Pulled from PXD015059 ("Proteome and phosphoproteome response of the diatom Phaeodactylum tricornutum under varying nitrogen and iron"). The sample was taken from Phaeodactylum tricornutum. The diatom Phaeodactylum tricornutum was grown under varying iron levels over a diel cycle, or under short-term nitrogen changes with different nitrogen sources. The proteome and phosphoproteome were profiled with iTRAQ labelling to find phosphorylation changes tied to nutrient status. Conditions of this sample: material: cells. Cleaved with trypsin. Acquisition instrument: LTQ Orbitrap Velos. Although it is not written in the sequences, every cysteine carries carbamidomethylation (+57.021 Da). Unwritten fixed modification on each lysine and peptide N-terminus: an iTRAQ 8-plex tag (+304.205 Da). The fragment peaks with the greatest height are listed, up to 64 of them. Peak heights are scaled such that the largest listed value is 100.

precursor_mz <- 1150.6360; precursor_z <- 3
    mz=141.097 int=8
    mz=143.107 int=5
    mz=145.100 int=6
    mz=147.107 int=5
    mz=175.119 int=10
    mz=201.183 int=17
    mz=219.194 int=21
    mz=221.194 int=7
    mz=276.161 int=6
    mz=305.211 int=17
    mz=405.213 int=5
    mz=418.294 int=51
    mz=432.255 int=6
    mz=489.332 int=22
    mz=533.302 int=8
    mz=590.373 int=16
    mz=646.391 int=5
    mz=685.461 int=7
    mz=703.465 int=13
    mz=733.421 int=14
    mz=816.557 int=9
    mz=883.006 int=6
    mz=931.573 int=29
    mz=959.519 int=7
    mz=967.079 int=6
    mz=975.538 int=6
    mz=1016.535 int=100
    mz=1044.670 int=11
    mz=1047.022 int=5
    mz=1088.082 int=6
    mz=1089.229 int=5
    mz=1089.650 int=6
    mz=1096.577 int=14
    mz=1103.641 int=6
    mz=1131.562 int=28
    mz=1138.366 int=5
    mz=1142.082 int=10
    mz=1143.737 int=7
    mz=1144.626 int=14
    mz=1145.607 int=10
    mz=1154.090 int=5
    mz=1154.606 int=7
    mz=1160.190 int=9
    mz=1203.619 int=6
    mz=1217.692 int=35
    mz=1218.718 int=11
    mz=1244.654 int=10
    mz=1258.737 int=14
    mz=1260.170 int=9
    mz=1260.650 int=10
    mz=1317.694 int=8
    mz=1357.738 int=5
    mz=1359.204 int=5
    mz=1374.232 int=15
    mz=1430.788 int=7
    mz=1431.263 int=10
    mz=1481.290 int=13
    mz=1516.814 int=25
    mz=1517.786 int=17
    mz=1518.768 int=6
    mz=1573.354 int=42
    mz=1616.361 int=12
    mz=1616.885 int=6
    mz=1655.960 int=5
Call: LATIIDIVDQNKCLIDGPESITGVTR
Est. probability: 99%
Elemental formula: C136[13C]14H257N39[15N]2O48S
Error: -5.8 ppm
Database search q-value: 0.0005
Protein match: Large ribosomal subunit protein eL14 domain-containing protein (PTTT1_LOCUS45614, A0A8J9SEM6)
Protein positions: 24-49
Taxon: Phaeodactylum tricornutum
Residues the ladder does not order: Q10-N11, P18-E19, G23-T25
Assignments:
1016.54 → y10
418.29 → b1
1217.69 → b16^2
931.57 → b6
1131.56 → y11
1516.81 → y25^2
489.33 → b2
1517.79 → y14
305.21 → intact tag
590.37 → b3
1374.23 → y22^2
733.42 → y7
1144.63 → prec-H2O^3
1258.74 → b9
1096.58 → y17^2
703.47 → b4
1481.29 → y24^2
1044.67 → b7
1244.65 → y12
1145.61 → y18-NH3^2
175.12 → y1
816.56 → b5
1160.19 → b15^2
1260.17 → y20^2
533.30 → y5
1317.69 → y21^2
1143.74 → b8
959.52 → y9
1430.79 → y23^2
685.46 → b4-H2O
1103.64 → b14^2
975.54 → y15^2
1088.08 → y17-NH3^2
1203.62 → y19^2
967.08 → b12^2
432.26 → y4
1154.09 → y18^2
1357.74 → y13
646.39 → y6